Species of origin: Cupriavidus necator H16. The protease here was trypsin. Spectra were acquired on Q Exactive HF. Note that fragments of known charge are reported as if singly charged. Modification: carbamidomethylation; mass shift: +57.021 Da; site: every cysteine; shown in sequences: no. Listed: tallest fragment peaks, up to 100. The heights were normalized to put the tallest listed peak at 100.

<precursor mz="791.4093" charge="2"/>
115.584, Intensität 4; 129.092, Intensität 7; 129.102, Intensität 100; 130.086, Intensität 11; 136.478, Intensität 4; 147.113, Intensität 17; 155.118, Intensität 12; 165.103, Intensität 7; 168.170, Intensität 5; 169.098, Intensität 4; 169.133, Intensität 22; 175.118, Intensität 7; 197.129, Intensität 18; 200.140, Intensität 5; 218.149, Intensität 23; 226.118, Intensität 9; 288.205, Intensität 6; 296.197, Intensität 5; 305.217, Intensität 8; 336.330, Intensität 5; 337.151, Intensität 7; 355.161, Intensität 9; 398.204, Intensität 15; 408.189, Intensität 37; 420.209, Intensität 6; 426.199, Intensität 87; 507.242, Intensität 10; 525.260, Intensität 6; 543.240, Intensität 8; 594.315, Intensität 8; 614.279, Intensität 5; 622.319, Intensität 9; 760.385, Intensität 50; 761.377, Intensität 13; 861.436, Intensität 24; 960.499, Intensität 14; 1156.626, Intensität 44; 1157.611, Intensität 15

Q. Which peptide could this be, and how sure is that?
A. (-17.03)-QDKAPVVTPGVSSDAK [99%]

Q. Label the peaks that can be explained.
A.
y1-H2O: 129.10
b4: 426.20
y8: 760.39
y12: 1156.63
b4-H2O: 408.19
y9: 861.44
y2: 218.15
int PV-CO: 169.13
int PV: 197.13
y1: 147.11
a4: 398.20
y10: 960.50
y1-NH3: 130.09
y5: 507.24
b3: 355.16
b6: 622.32
int PGVSSD: 543.24
b3-H2O: 337.15
y4: 420.21
int PVV: 296.20
y2-H2O: 200.14
int AP: 169.10

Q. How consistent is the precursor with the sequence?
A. Expected m/z 791.4096; deviation -0.4 ppm.

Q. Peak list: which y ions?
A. y1, y2, y4, y5, y8, y9, y10 and y12.

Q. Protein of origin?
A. Uncharacterized protein (H16_A1984, Q0KA86), residues 43 to 58.

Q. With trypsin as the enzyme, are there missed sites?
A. After K3; 1 in total.